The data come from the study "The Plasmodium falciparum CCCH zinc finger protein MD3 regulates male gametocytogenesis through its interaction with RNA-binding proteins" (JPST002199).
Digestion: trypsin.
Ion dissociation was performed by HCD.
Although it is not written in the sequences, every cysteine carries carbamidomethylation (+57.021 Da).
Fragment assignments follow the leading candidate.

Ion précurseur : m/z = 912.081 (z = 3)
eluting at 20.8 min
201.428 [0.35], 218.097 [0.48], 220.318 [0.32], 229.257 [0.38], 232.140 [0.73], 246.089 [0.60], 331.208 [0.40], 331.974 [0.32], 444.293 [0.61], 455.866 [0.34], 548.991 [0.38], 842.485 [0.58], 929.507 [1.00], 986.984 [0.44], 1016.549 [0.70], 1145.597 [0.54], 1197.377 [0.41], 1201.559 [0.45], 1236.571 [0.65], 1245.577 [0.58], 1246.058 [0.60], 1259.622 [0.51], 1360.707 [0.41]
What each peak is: 232.14 (y2 +GR) | 331.21 (y3 +V) | 444.29 (y4 +L) | 842.49 (y8) | 929.51 (y9 +S) | 1016.55 (y10 +S) | 1145.60 (y11 +E) | 1259.62 (y12 +N) | 1360.71 (y13 +T) | 986.98 (y18++) | 1201.56 (y22++) | 246.09 (b2 +NM) | 1236.57 (y23-NH3++) | 218.10 (a2)
Best hit: NMSSNNNRNNNNTNESSGNNILVGR [99%]
Modifications: none | Theoretical neutral mass: 2733.2233 Da | Explained intensity: 69% | Backbone bonds with an ion: 12 of 24 | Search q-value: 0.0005 | Order not fixed by the main ion series: N1-M2, S4-N7, R8-N12, G18-I21, G24-R25